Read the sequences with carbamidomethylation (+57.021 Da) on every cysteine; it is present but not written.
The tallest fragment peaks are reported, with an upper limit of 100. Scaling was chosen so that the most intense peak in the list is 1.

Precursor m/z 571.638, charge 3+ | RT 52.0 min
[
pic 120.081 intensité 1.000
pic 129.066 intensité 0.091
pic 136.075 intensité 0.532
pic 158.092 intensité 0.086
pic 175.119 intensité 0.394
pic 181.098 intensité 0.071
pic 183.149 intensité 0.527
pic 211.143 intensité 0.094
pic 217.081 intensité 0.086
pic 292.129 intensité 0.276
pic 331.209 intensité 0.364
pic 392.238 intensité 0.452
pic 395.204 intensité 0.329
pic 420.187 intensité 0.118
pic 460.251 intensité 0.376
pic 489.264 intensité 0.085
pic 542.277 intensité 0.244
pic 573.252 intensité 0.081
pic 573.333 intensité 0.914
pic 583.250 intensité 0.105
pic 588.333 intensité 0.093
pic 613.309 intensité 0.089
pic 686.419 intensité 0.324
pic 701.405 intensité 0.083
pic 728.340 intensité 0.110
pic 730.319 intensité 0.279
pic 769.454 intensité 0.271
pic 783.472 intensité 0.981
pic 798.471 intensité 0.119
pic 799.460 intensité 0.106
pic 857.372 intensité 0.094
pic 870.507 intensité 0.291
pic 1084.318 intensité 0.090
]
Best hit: YQQYFLSPILEGVR (prob. 99%)
PTMs: none | Monoisotopic mass: 1711.8934 Da | Backbone bonds with an ion: 11 of 13
What each peak is: 120.081 [imm F], 783.472 [y7], 573.333 [y5], 136.075 [imm Y], 183.149 [PI-CO internal], 392.238 [y7²⁺], 175.119 [y1], 460.251 [y4], 331.209 [y3], 686.419 [y6], 870.507 [y8], 730.319 [b5], 292.129 [b2], 420.187 [b3], 583.250 [b4], 211.143 [PI internal], 158.092 [y1-NH3]

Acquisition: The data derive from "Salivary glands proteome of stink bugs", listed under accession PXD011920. Salivary glands of four mature females per species dissected, sonicated in extraction buffer, centrifuged; reduced, alkylated, 2D Clean-Up Kit, in-solution trypsin digestion; nanoLC-ESI Q Exactive Plus, positive mode. Sample conditions: material: salivary glands (mature females); extract: soluble protein, trypsin digest. Enzyme used for proteolysis: trypsin. Note that the instrument was Q Exactive Plus.